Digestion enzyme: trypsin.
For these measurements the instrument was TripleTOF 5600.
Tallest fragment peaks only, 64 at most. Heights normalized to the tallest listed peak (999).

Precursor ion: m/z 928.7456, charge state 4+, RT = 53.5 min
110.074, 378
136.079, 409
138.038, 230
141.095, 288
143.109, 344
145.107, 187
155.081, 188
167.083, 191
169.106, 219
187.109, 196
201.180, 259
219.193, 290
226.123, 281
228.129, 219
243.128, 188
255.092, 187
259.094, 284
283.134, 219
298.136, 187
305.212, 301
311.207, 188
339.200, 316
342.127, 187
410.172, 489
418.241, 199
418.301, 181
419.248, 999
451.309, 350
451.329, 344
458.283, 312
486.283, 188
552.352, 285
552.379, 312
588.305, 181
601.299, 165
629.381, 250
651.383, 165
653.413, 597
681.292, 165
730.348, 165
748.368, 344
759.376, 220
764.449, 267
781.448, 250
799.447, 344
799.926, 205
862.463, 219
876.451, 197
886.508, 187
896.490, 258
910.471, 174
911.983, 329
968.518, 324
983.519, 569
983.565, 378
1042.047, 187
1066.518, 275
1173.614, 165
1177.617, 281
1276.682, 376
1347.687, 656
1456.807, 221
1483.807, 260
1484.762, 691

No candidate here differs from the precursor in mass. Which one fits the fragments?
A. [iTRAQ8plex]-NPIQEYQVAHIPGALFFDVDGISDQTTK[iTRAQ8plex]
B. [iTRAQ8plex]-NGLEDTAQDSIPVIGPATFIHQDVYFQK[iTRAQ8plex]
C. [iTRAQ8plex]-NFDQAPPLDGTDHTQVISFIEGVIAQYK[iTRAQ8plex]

Choose A, [iTRAQ8plex]-NPIQEYQVAHIPGALFFDVDGISDQTTK[iTRAQ8plex]. Matched ions (b and y): 14 for A, 2 for B and 3 for C.

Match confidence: 99%
Labelled peaks:
ion	m/z
b1	419.25
b10	1484.76
b9	1347.69
y3	653.41
y6	983.52
immonium Y	136.08
immonium H	110.07
b8	1276.68
y1	451.31
b11^2+	799.45
b14^2+	911.98
b15^2+	968.52
PIQ internal	339.20
y2	552.35
b7	1177.62
y4-NH3	764.45
y5	896.49
b3	629.38
b13^2+	876.45
b5	886.51
b16^2+	1042.05